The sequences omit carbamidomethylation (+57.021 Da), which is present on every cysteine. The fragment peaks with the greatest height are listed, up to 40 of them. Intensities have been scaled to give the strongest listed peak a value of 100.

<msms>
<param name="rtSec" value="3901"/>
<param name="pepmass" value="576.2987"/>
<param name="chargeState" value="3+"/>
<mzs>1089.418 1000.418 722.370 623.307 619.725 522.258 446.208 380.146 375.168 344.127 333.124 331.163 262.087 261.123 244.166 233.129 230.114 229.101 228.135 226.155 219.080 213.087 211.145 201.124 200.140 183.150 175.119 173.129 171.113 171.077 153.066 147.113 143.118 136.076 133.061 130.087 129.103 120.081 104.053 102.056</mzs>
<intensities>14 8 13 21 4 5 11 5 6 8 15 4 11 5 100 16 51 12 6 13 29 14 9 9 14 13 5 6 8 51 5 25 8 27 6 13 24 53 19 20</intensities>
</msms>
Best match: INM[+15.9949]ALFEGLVTYDPK [99%]
Mods: oxidation on M3; Chemical formula: C79H123N17O24S; Calculated monoisotopic mass: 1725.8648 Da; Precursor error: +5.5 ppm; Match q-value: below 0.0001; Protein: Solute-binding protein family 5 domain-containing protein (HMPREF9195_01266, A0AA87NS15); Position in protein: 64-78
Matched peaks: {"102.056": "immonium E", "104.053": "immonium M", "120.081": "immonium F", "129.103": "y_1-H2O", "130.087": "y_1-NH3", "136.076": "immonium Y", "143.118": "internal GL-CO", "147.113": "y_1", "171.113": "internal GL", "173.129": "internal VT-CO", "200.140": "a_2", "201.124": "internal VT", "213.087": "internal DP", "219.080": "internal M[+15.9949]A", "226.155": "y_2-H2O", "228.135": "b_2", "244.166": "y_2", "262.087": "internal NM[+15.9949]", "333.124": "internal NM[+15.9949]A", "375.168": "b_3", "380.146": "internal TYD", "446.208": "b_4", "522.258": "y_4", "623.307": "y_5", "722.370": "y_6"}

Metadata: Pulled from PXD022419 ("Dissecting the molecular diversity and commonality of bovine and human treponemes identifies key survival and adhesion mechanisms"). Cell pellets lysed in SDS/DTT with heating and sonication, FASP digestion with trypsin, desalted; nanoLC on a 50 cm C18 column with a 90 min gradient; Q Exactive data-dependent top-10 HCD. Conditions of this sample: material: cell pellet. Enzymatic digestion was performed using trypsin. Data were collected on Q Exactive.